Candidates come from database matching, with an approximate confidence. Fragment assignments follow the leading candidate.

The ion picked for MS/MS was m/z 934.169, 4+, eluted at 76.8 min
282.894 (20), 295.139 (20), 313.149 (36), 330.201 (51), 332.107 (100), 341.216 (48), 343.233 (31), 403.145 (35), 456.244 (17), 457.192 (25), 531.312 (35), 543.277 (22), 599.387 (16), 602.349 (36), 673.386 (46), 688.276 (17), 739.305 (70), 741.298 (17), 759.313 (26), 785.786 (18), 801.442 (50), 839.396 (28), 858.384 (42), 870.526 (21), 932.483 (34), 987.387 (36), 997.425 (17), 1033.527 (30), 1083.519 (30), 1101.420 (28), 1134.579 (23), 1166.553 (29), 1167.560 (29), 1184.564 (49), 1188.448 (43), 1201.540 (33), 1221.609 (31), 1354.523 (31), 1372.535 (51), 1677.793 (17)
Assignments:
| m/z | ion |
|---|---|
| 295.139 | int(PNT-H2O) |
| 313.149 | int(PNT) |
| 330.201 | y3+ |
| 987.387 | b10+ |
| 1101.420 | b11+ |
| 1188.448 | b12+ |
| 1354.523 | b14-H2O+ |
| 1372.535 | b14+ |
Best hit: SDSSPSSHMANSPSPNTSSSTSSTPSQQYTHLQTPL
Estimated confidence: 0.60
Observed mass: 3732.647 Da

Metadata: The origin of the sample is Sparus aurata. Sample conditions: material: skin mucus; treatment: hypoxia. The protein sample was treated with trypsin for digestion. The mass spectrometer used for acquisition was Q Exactive.